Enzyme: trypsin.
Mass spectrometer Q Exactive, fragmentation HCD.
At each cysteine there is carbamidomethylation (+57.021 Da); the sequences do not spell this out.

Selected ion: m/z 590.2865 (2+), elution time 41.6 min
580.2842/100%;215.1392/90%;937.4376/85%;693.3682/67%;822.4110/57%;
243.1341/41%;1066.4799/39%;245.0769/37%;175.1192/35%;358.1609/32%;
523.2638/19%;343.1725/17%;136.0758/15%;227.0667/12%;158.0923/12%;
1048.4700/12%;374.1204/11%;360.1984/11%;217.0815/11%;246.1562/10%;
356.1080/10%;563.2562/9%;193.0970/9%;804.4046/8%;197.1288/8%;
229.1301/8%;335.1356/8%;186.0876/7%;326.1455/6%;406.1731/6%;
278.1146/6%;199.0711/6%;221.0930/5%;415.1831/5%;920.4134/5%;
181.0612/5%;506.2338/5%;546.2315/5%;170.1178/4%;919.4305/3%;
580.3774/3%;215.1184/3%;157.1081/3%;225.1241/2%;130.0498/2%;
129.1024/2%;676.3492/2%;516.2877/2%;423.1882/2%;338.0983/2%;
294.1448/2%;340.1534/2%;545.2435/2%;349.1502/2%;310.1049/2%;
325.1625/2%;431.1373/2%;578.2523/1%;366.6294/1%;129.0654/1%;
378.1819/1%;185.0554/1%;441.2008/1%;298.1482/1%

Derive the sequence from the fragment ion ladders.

The precursor, m/z 590.2865 with charge state 2+, has neutral mass 1178.558 Da.

y ladder from the C-terminus, baseline water + proton = 19.018:
y1 175.1192: +156.1014 = R
y2 246.1562: +71.0370 = A
y3 360.1984: +114.0422 = N
y4 523.2638: +163.0654 = Y
y5 580.2842: +57.0204 = G
y6 693.3682: +113.0840 = L/I
y7 822.4110: +129.0428 = E
y8 937.4376: +115.0266 = D
y9 1066.4799: +129.0423 = E
Last y ion to MH+: 113.09 = L/I

Stepping through the b ions from the N-terminus, beginning from a proton (1.007):
b2 243.1341: +242.1268 = a gap that fits E + L/I, or K + N (order open)
b3 358.1609: +115.0268 = D

Calculated mass 1178.557 Da; matched peptide IEDELGYNAR. The masses do not tell L from I, so that choice is not read from the ladders.

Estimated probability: 99%
Marked peaks: imm. Y at 136.0758 | y1-H2O at 157.1081 | y1-NH3 at 158.0923 | y1 at 175.1192 | internal NA at 186.0876 | internal GY-CO at 193.0970 | a2 at 215.1392 | internal ED-CO at 217.0815 | internal GY at 221.0930 | b2-H2O at 225.1241 | internal ED-H2O at 227.0667 | y2-NH3 at 229.1301 | b2 at 243.1341 | internal ED at 245.0769 | y2 at 246.1562 | internal YN at 278.1146 | internal GYN at 335.1356 | b3-H2O at 340.1534 | y3-NH3 at 343.1725 | internal YNA at 349.1502 | internal EDE-H2O at 356.1080 | b3 at 358.1609 | y3 at 360.1984 | internal EDE at 374.1204 | internal GYNA at 406.1731 | internal DELG at 415.1831 | y4-NH3 at 506.2338 | y4 at 523.2638 | y5-NH3 at 563.2562 | y5 at 580.2842 | y6 at 693.3682 | y7-H2O at 804.4046 | y7 at 822.4110 | y8-H2O at 919.4305 | y8-NH3 at 920.4134 | y8 at 937.4376 | y9-H2O at 1048.4700 | y9 at 1066.4799